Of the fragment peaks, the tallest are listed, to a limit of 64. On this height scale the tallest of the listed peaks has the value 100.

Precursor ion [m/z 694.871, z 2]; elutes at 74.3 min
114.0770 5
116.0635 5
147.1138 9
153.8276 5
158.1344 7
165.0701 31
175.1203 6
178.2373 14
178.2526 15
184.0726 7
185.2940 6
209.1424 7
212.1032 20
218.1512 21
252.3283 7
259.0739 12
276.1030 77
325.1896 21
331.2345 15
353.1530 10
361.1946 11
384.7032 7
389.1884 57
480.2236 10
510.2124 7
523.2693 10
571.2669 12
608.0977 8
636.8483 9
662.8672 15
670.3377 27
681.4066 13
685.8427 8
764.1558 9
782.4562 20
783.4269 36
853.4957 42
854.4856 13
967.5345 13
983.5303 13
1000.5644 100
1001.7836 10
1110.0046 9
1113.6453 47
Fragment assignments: 147.1138 [y1 +K], 218.1512 [y2 +A], 331.2345 [y3 +I], 681.4066 [y6 +NHV], 782.4562 [y7 +T], 853.4957 [y8 +A], 1000.5644 [y9 +F], 1113.6453 [y10 +I], 276.1030 [b2 +M[Oxidation]Q], 389.1884 [b3 +I], 480.2236 [b8++], 983.5303 [y9-NH3], 212.1032 [b2-CH4SO], 259.0739 [b2-NH3], 325.1896 [b3-CH4SO], 361.1946 [a3]
Possible identities:
  M[Oxidation]QIFATNHVIAK [99%]
Mods: oxidation on M1; Elemental formula: C62H101N17O17S; Bond coverage: 9 of 11; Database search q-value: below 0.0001; From protein: Large ribosomal subunit protein eL20 (rpl-18A, O44480); Position in protein: 33-44; Organism: Caenorhabditis elegans; Observed mass: 1387.727 Da

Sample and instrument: Material from Caenorhabditis elegans was analysed. About 1,500 worms per replicate were lysed with SDS/guanidinium buffer, sonicated with glass beads, reduced, alkylated and digested by SP3. Label-free DDA HCD nanoLC-MS/MS used a 2 h gradient on a 50 cm C18 column with an Orbitrap Fusion Lumos. The sample: material: whole body; genotype: wild type; treatment: Pseudomonas lurida MYb11; time: 12 h post L4 (young adult); medium: peptone-free medium plates. The peptides come from proteins digested with trypsin. The spectra come from Orbitrap Fusion Lumos, and fragmentation was by HCD.